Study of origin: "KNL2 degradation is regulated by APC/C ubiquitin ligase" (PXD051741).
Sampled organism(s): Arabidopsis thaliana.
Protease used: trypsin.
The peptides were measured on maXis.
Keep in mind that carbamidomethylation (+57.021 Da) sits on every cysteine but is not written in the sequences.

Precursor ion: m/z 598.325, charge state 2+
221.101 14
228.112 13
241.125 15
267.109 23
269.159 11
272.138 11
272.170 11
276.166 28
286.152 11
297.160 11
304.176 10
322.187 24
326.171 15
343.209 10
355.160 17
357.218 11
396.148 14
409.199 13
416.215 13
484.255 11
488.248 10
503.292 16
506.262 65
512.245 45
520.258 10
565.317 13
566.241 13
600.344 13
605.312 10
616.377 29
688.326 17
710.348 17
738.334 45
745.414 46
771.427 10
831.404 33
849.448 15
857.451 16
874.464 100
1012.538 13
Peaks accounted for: 276.166 y2 +TR | 503.292 y4 +IN | 616.377 y5 +I | 745.414 y6 +E | 874.464 y7 +E | 506.262 y8++ +H | 322.187 b3 +AIH | 304.176 b3-H2O | 267.109 int(HE) | 396.148 int(HEE)
Call: AIHEEIINTR [99%]
Share of listed intensity explained: 43%
Precursor neutral mass: 1194.635 Da
Order taken from the database: A1-I2, I7-N8, T9-R10